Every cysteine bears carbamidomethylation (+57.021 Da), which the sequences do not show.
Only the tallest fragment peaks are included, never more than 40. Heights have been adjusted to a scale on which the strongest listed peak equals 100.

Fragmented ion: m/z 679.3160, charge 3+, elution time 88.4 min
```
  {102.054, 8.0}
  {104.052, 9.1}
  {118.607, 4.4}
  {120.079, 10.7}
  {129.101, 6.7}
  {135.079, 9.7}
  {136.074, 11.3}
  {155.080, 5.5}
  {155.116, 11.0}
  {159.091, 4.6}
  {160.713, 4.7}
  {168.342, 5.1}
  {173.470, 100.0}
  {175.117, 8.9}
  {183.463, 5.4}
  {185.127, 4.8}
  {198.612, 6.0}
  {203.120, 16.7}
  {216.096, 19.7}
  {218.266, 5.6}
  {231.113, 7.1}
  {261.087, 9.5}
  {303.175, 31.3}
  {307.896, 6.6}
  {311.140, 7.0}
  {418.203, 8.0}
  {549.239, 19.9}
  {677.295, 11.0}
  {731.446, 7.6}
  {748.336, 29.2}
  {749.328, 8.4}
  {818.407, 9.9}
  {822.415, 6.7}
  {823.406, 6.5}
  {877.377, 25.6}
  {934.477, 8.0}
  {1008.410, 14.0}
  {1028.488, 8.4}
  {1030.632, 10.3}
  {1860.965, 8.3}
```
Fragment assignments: [(175.117, "y1"), (303.175, "y2"), (418.203, "y3"), (549.239, "y4"), (677.295, "y5"), (748.336, "y6"), (877.377, "y7"), (1008.410, "y8"), (231.113, "b2"), (1028.488, "b9"), (203.120, "a2"), (102.054, "imm(E)"), (104.052, "imm(M)")]
Match: VMLENLQEAMEAQMDQR [very strong, 99%]
Molecular formula: C82H138N24O30S3
Precursor mass error: +4.4 ppm
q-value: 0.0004
Neutral mass: 2034.926 Da
Residues whose order the peaks leave open: V1-M2, L3-A9

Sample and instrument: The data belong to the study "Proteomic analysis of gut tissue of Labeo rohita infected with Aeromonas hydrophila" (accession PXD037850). Species sampled: Labeo rohita. Proteomic comparison of intestine tissue of Labeo rohita (rohu) infected with Aeromonas hydrophila versus PBS-injected controls, sampled 48 hours after challenge. Label-free discovery proteomics on four pooled samples per group, with targeted SRM validation. Experimental condition: material: intestine tissue; treatment: vehicle (PBS injection); time: 48 hours post infection. Digested with trypsin. Run on Orbitrap Fusion, fragmented with HCD.